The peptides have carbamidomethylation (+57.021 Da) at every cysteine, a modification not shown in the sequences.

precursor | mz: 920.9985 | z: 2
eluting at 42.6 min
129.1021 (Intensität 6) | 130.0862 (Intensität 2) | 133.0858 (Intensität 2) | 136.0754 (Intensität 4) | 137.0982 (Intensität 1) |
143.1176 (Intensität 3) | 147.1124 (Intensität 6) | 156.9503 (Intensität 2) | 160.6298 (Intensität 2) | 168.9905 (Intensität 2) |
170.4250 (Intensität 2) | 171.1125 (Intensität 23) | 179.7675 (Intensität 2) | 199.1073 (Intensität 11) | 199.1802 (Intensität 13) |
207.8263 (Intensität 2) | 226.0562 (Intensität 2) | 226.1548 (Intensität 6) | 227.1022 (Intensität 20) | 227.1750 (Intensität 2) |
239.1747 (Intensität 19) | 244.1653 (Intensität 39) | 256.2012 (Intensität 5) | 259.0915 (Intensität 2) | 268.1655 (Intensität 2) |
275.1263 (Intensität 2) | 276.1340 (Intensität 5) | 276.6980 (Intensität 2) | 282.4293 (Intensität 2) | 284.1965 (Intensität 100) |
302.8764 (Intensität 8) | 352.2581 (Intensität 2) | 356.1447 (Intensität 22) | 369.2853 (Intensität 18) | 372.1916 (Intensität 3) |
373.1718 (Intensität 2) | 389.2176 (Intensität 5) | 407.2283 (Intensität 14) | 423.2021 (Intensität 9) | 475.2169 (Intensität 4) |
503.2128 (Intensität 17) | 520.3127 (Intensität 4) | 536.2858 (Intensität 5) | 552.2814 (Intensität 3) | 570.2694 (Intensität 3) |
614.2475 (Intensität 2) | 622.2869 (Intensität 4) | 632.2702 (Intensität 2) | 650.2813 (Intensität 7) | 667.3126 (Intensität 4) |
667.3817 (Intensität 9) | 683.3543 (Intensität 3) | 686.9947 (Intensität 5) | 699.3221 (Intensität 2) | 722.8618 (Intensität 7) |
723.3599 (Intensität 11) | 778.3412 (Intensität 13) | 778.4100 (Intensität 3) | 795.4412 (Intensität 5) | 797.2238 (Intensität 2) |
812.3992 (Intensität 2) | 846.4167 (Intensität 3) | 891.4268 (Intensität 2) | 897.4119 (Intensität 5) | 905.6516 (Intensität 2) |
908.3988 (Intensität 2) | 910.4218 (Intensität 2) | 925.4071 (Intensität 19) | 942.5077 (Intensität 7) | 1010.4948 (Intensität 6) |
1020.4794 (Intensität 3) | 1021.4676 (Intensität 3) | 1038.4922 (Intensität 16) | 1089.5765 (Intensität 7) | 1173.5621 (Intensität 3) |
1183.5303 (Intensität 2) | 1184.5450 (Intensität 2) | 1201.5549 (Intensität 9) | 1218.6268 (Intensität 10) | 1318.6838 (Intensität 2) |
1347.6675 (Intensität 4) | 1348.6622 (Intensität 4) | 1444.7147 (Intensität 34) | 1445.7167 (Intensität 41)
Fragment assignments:
b3: 284.1965
y11 isotope: 1445.7167
y2: 244.1653
y11: 1444.7147
b2: 171.1125
int PEE: 356.1447
int PE: 227.1022
int PEEF: 503.2128
y3: 407.2283
int PEEFFQ: 778.3412
int LI-CO: 199.1802
int PE-CO: 199.1073
y11++ isotope: 723.3599
y9: 1218.6268
y5: 667.3817
int FFQ: 423.2021
y11++: 722.8618
y8: 1089.5765
int PEEFF: 650.2813
y7: 942.5077
y1: 147.1124
y1-H2O: 129.1021
y2-H2O: 226.1548
y3-H2O: 389.2176
y6: 795.4412
a3: 256.2012
int FQ: 276.1340
int FQFL: 536.2858
immonium Y: 136.0754
y4: 520.3127
y10 isotope: 1348.6622
y10: 1347.6675
int FFQF: 570.2694
a2: 143.1176
y6-NH3: 778.4100
int QFLY: 552.2814
int LI: 227.1750
y1-NH3: 130.0862
int EE: 259.0915
Likeliest peptide: LGLIPEEFFQFLYPK
How sure: almost certain, 99%
Mods: none; Precursor error: +0.7 ppm; Matched intensity: 72%; Taxon: Mus musculus; Precursor neutral mass: 1839.982 Da

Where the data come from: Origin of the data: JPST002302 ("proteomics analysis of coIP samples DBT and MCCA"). Derived from Mus musculus. The sample: treatment: IgG control pull-down. enzyme=trypsin. The peptide ions were fragmented by HCD; the mass spectrometer was Q Exactive.